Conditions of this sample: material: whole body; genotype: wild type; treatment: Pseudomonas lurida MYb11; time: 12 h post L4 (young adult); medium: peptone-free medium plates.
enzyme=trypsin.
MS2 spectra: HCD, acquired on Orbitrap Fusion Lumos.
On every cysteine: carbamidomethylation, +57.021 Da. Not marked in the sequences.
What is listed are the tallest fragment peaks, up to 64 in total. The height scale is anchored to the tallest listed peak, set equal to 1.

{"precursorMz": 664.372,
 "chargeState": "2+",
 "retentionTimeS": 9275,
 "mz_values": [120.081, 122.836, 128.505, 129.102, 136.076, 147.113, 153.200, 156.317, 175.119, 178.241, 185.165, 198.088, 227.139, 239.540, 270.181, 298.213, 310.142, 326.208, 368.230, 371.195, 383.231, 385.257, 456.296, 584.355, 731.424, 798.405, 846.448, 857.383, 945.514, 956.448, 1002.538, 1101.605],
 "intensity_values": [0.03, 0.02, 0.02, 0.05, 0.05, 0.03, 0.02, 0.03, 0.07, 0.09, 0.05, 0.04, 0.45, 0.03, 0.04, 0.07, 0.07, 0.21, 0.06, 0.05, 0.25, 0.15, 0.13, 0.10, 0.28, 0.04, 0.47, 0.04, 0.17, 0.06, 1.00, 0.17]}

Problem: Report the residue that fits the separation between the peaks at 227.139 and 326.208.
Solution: The spacing comes out at 99.069. That corresponds to valine (V), residue mass 99.068.

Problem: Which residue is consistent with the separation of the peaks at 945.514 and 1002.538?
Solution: Gap of 57.024 observed, consistent with residue mass 57.021 for glycine (G).

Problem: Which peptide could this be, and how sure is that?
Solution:
- [Acetyl]-ALVGVDFQAPLR, probability 0.99

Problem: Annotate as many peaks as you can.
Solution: y(1) (175.119); y(3) (385.257); y(4) (456.296); y(5) (584.355); y(6) (731.424); y(7) (846.448); y(8) (945.514); y(9) (1002.538); y(10) (1101.605); b(2) (227.139); b(3) (326.208); b(4) (383.231); y(3)-NH3 (368.230); a(3) (298.213); internal-LVG (270.181); internal-VGVD (371.195); imm. F (120.081)

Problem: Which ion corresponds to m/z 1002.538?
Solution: The annotation at m/z 1002.538 is y(9), which stands for the last 9 residues (GVDFQAPLR), charge 1+.

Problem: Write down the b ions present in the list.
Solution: b2, b3 and b4.